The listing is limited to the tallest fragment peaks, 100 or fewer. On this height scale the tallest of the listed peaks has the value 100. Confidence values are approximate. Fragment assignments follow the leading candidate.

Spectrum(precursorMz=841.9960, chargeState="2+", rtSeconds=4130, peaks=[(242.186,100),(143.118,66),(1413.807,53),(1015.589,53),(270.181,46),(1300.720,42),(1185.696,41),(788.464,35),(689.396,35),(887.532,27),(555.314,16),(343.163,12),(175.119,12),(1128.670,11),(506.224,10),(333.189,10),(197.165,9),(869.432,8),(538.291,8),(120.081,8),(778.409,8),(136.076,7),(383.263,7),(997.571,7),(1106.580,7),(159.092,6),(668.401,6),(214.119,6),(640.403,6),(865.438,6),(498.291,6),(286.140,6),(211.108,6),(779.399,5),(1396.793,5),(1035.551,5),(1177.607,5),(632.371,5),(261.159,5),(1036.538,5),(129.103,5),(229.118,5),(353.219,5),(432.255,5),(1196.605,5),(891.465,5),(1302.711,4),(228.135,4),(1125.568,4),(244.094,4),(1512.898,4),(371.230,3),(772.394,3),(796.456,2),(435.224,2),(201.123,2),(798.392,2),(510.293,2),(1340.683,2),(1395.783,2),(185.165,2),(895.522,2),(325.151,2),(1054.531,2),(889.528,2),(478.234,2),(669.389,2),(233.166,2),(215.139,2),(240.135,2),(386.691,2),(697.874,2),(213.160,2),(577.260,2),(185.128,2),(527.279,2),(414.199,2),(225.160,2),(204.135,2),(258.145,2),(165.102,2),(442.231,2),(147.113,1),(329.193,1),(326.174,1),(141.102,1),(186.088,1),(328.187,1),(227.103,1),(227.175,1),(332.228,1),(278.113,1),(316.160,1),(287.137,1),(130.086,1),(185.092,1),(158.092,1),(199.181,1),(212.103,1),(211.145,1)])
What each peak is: 143.118: a1; 158.092: y1-NH3; 175.119: y1; 185.165: internal VL-CO; 201.123: internal SL; 213.160: internal VL; 228.135: internal QV; 229.118: internal LD; 240.135: internal GSL-H2O; 242.186: a2; 258.145: internal GSL; 270.181: b2; 286.140: internal LDG; 316.160: y3-NH3; 328.187: internal VLD; 333.189: y3; 371.230: internal LVGT; 383.263: b3; 414.199: internal DGIQ; 432.255: y4; 498.291: b4; 555.314: b5; 632.371: y6; 640.403: a6; 668.401: b6; 689.396: y7; 788.464: y8; 796.456: b7; 887.532: y9; 895.522: b8; 997.571: y10-H2O; 1015.589: y10; 1128.670: y11; 1185.696: y12; 1300.720: y13; 1395.783: y14-H2O; 1396.793: y14-NH3; 1413.807: y14
Peptide: [Carbamidomethyl]-LVLDGIQVVGSLVGTR
Estimated confidence: 0.65
Other possibilities: something unlisted (0.35)
Precursor neutral mass: 1681.977 Da

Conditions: Proteolysis was carried out with trypsin. The peptide ions were fragmented by HCD; the mass spectrometer was Q Exactive HF.